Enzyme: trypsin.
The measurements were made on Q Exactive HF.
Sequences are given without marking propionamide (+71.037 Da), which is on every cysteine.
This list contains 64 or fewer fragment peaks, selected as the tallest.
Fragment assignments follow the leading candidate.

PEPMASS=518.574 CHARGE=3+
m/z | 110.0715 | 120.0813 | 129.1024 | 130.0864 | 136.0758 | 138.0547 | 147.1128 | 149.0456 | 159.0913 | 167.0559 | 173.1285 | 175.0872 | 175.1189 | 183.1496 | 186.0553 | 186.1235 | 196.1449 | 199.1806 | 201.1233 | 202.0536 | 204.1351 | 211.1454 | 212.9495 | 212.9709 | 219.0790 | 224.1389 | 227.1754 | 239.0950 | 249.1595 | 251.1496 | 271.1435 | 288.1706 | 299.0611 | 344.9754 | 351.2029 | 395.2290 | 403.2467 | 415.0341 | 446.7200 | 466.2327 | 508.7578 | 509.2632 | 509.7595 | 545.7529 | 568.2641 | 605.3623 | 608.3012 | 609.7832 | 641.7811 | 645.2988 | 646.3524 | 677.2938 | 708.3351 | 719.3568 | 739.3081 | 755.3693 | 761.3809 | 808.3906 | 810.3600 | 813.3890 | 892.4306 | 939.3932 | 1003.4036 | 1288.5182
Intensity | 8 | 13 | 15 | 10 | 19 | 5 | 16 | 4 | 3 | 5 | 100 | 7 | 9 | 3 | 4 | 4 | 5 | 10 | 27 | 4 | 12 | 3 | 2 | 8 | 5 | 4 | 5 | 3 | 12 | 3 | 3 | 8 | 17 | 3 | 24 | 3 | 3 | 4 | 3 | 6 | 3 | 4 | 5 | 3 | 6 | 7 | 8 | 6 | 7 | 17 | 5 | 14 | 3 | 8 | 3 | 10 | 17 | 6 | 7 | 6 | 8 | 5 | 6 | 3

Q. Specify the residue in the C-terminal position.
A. K, that is, lysine.

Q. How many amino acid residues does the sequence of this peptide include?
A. The peptide is 14 residues long.

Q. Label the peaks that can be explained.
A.
110.0715	H immonium
120.0813	F immonium
129.1024	y1-H2O
130.0864	y1-NH3
147.1128	y1
173.1285	a2
186.1235	y2-H2O
201.1233	b2
204.1351	y2
219.0790	AM(+15.99) internal
351.2029	y3
446.7200	y8²⁺
466.2327	y4
568.2641	y10²⁺
608.3012	y6
609.7832	y11-CH4SO²⁺
641.7811	y11²⁺
645.2988	y12-CH4SO²⁺
677.2938	y12²⁺
755.3693	y7
892.4306	y8

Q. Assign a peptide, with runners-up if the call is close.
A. SLAM(+15.99)NEHFAADFGK
Confidence: very high